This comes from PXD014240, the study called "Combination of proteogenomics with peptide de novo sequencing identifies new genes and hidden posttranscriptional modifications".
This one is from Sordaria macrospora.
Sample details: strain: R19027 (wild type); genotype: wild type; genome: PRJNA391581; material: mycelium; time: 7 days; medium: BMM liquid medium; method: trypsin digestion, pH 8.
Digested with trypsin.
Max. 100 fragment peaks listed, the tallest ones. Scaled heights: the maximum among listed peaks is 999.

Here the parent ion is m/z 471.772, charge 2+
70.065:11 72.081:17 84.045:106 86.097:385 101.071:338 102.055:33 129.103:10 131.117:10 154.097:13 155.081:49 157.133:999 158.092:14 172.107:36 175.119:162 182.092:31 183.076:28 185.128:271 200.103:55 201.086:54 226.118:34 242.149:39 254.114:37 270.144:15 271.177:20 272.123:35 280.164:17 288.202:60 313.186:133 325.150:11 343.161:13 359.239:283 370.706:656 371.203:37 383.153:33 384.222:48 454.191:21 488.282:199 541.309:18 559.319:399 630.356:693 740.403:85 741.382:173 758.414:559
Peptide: AIQAAEALR - high, 99%
Stretches of unproven order: A1-I2
Labelled peaks:
175.12  y1
288.20  y2
359.24  y3
488.28  y4
559.32  y5
280.16  y5 2+
630.36  y6
758.41  y7
185.13  b2
313.19  b3
384.22  b4
158.09  y1-NH3
271.18  y2-NH3
541.31  y5-H2O
740.40  y7-H2O
741.38  y7-NH3
370.71  y7-H2O 2+
157.13  a2
172.11  internal-QA-CO
183.08  internal-AE-H2O
200.10  internal-QA
201.09  internal-AE
242.15  internal-IQ
254.11  internal-AAE-H2O
272.12  internal-AAE
343.16  internal-AAEA
84.05  Imm-E-H2O
86.10  Imm-L/I
101.07  Imm-Q
102.06  Imm-E